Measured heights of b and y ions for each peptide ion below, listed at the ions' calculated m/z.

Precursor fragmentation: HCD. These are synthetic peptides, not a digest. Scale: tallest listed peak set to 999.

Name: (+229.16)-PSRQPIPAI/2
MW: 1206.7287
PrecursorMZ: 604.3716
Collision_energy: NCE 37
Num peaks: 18
132.102 30 y1
203.139 160 y2
300.192 999 y3
349.711 360 b4++
397.748 40 y7++
398.237 589 b5++
413.276 30 y4
414.255 60 b2
454.779 999 b6++
503.306 320 b7++
510.329 40 y5
538.824 310 b8++
570.356 210 b3
638.387 30 y6
698.415 70 b4
794.488 50 y7
795.467 70 b5
908.552 470 b6

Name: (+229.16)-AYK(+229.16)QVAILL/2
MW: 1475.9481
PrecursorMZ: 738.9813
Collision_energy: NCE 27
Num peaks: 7
245.186 20 y2
301.207 20 b1
475.297 30 b4++
524.831 110 b5++
560.350 370 b6++
616.892 999 b7++
673.434 809 b8++

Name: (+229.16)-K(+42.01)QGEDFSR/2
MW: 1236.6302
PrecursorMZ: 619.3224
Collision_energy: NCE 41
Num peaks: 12
175.119 539 y1
262.151 60 y2
400.276 220 b1
409.219 999 y3
524.246 180 y4
528.334 140 b2
585.356 70 b3
710.310 110 y6
714.398 100 b4
829.425 400 b5
838.369 140 y7
976.494 40 b6

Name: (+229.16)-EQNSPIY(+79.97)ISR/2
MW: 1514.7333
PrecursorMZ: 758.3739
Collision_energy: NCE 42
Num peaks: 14
175.119 999 y1
262.151 300 y2
359.213 759 b1
375.235 100 y3
487.271 280 b2
601.314 430 b3
618.265 90 y4
688.346 549 b4
828.402 240 y6
898.483 340 b6
915.434 120 y7
1029.476 60 y8
1141.513 100 b7
1341.629 80 b9

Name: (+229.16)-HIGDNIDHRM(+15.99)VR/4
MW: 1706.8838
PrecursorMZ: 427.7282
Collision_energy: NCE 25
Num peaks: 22
175.119 30 y1
184.118 40 b1++
240.660 20 b2++
269.171 40 b3++
326.684 100 b4++
357.695 999 y5++
367.229 390 b1
383.706 210 b5++
410.200 10 y10+++
415.208 30 y6++
440.248 70 b6++
447.895 30 y11+++
471.751 20 y7++
480.313 50 b2
497.761 549 b7++
528.772 70 y8++
537.335 20 b3
586.285 80 y9++
614.796 270 y10++
652.362 40 b4
671.338 20 y11++
766.405 50 b5

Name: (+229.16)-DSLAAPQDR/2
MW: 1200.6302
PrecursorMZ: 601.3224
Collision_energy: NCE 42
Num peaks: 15
175.119 999 y1
290.146 60 y2
345.197 310 b1
418.204 10 y3
432.229 290 b2
515.257 210 y4
545.313 380 b3
586.294 110 y5
616.350 769 b4
657.331 120 y6
687.387 539 b5
770.416 60 y7
857.448 370 y8
912.499 20 b7
1027.526 70 b8